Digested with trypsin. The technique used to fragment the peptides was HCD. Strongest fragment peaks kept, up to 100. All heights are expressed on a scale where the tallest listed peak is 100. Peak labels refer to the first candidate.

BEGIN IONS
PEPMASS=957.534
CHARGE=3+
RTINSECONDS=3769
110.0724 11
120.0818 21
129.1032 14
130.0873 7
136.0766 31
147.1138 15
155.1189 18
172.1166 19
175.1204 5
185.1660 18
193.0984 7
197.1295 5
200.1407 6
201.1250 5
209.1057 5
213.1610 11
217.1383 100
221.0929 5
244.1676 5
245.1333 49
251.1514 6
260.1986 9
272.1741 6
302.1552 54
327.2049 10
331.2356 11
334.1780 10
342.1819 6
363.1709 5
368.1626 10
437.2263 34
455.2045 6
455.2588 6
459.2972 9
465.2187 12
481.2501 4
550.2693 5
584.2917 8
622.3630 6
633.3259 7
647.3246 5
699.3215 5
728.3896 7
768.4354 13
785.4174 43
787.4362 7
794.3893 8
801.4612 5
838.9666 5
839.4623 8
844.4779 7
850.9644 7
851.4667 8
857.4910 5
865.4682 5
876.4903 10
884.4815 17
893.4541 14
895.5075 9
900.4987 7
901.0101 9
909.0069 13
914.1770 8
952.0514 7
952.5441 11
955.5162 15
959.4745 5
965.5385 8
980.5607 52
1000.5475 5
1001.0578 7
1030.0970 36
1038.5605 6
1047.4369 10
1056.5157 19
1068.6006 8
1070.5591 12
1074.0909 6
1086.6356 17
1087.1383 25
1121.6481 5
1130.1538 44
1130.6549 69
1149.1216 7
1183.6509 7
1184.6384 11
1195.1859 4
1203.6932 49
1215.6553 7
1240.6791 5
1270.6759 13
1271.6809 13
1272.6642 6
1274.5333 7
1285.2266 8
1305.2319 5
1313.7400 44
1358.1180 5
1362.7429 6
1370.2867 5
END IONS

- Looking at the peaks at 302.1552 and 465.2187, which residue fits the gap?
  The peaks are 163.0635 apart, matching tyrosine (Y) with residue mass 163.0633.

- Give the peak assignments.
  - 147.1138: y1 +K
- 260.1986: y2 +I
- 331.2356: y3 +A
- 459.2972: y4 +Q
- 622.3630: y5 +Y
- 785.4174: y6 +Y
- 1070.5591: y9 +LGD
- 1183.6509: y10 +L
- 1270.6759: y11 +S
- 838.9666: y14²⁺ +RLH
- 895.5075: y15²⁺ +L
- 952.0514: y16²⁺ +L
- 980.5607: y17²⁺ +G
- 1030.0970: y18²⁺ +V
- 1086.6356: y19²⁺ +L
- 1130.1538: y20²⁺ +S
- 1203.6932: y21²⁺ +F
- 1285.2266: y22²⁺ +Y
- 1313.7400: y23²⁺ +G
- 1370.2867: y24²⁺ +L
- 245.1333: b2 +ML
- 302.1552: b3 +G
- 465.2187: b4 +Y
- 699.3215: b6 +FS
- 844.4779: b15²⁺
- 1362.7429: b24²⁺
- 129.1032: y1-H2O
- 130.0873: y1-NH3
- 1121.6481: y20-NH3²⁺
- 1195.1859: y21-NH3²⁺
- 794.3893: b7-H2O
- 217.1383: a2
- 437.2263: a4
- 185.1660: internal LV-CO
- 193.0984: internal GY-CO
- 201.1250: internal SL
- 213.1610: internal LV
- 221.0929: internal GY
- 251.1514: internal LH
- 334.1780: internal LGY
- 363.1709: internal YQA
- 368.1626: internal GYF
- 481.2501: internal LGYF
- 110.0724: immonium H
- 120.0818: immonium F
- 136.0766: immonium Y
- 839.4623: y14²⁺+i
- 1087.1383: y19²⁺+i
- 1130.6549: y20²⁺+i
- 1271.6809: y11+i

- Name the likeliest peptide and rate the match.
  MLGYFSLVGLLRLHSLLGDYYQAIK
Confidence in the match: 99%

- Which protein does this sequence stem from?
  Eukaryotic translation initiation factor 3 subunit L (EIF3L, Q9Y262), residues 268 to 292.

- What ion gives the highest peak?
  It is a2 at m/z 217.1383: the first 2 residues (ML), charge 1+, minus CO.

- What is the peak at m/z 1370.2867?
  m/z 1370.2867 = y24²⁺; the last 24 residues (LGYFSLVGLLRLHSLLGDYYQAIK), charge 2+.